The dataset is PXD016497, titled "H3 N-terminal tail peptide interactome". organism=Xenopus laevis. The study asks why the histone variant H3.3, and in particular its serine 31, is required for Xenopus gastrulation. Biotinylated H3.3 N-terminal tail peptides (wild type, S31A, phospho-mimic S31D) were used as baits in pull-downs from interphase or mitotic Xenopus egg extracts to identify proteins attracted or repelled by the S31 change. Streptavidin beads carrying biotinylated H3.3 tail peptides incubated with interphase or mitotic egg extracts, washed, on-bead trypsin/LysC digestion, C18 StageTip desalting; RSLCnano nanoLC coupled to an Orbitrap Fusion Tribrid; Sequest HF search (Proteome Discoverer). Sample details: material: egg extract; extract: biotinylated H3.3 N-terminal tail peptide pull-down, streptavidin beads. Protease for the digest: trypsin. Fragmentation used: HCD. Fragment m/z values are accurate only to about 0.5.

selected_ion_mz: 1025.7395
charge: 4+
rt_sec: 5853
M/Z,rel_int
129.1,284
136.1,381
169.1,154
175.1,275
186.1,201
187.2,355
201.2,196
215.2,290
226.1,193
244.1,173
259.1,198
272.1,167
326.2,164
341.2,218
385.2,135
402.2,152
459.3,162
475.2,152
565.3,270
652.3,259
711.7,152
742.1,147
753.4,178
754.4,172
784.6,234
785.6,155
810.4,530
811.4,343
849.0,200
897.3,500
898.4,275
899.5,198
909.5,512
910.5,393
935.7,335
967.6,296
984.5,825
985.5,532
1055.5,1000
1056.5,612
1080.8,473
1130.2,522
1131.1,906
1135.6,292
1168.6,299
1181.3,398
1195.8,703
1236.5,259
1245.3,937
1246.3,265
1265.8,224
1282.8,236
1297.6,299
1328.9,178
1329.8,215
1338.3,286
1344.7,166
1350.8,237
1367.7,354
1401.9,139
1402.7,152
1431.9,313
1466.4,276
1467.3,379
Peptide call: KGFDFQWPQPDKPMFFYVTQGQEEIASSGTSYLNR at M+1 [medium]
Neutral mass: 4098.929 Da (M+1 peak)
Assignments:
* 136.1 = imm Y
* 169.1 = b2-NH3
* 175.1 = y1
* 186.1 = b2
* 272.1 = y2-NH3
* 385.2 = y3-NH3
* 402.2 = y3
* 565.3 = y4
* 652.3 = y5
* 753.4 = y6
* 810.4 = y7
* 811.4 = y7 13C
* 897.3 = y8
* 898.4 = y8 13C
* 909.5 = b7
* 984.5 = y9
* 985.5 = y9 13C
* 1055.5 = y10
* 1056.5 = y10 13C
* 1080.8 = b17++
* 1130.2 = b18++
* 1168.6 = y11
* 1297.6 = y12
* 1401.9 = b23++
* 1466.4 = b24++